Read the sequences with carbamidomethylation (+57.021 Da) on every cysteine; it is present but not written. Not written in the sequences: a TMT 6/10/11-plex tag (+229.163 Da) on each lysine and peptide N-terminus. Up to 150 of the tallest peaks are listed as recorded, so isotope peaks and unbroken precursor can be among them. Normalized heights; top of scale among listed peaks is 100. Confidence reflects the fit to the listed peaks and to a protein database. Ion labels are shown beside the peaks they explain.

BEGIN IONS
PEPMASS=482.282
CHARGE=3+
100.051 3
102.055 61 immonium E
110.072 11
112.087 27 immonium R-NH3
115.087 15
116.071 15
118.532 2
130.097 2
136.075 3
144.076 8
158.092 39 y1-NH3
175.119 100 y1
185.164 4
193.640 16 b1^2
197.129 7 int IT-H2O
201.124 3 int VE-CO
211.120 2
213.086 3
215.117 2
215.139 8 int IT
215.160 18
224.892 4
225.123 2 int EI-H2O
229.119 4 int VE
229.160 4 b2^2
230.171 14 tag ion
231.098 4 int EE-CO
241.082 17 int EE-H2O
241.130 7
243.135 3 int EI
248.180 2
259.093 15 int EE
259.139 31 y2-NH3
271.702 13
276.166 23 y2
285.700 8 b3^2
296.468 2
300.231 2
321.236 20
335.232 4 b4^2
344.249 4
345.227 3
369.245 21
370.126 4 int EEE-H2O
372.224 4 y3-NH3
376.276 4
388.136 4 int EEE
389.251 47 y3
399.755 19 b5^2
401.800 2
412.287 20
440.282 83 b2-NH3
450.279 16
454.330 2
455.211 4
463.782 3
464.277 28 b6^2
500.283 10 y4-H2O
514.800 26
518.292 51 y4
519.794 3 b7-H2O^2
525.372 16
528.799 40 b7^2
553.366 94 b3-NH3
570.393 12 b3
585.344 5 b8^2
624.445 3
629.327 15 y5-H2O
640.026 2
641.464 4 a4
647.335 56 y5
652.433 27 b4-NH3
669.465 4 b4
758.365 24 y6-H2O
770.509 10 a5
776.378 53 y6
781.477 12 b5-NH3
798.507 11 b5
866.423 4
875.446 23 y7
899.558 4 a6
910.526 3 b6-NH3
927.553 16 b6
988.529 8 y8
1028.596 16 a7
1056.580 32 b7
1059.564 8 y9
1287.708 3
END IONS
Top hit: RALVEEEITR (prob. 99%)
PTMs: only the fixed ones | Chemical formula: C59[13C]4H110N17[15N]O20 | Calculated monoisotopic mass: 1443.8248 Da | Backbone bonds with an ion: 9 of 9 | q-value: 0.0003 | From protein: Cyclin-G-associated kinase (GAK, O14976) | Position in protein: 211-220 | Measured neutral mass: 1443.824 Da | Order not fixed by the main ion series: none

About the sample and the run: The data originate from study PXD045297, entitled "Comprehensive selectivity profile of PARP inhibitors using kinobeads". Sampled organism(s): Homo sapiens. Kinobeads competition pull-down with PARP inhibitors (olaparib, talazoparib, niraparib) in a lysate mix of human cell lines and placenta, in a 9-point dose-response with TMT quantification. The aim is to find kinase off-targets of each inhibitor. Conditions of this sample: material: lysate mix of HEK293, K-562, HepG2 cells and placenta; method: kinobeads pull-down, TMT labelled. Proteolysis: trypsin.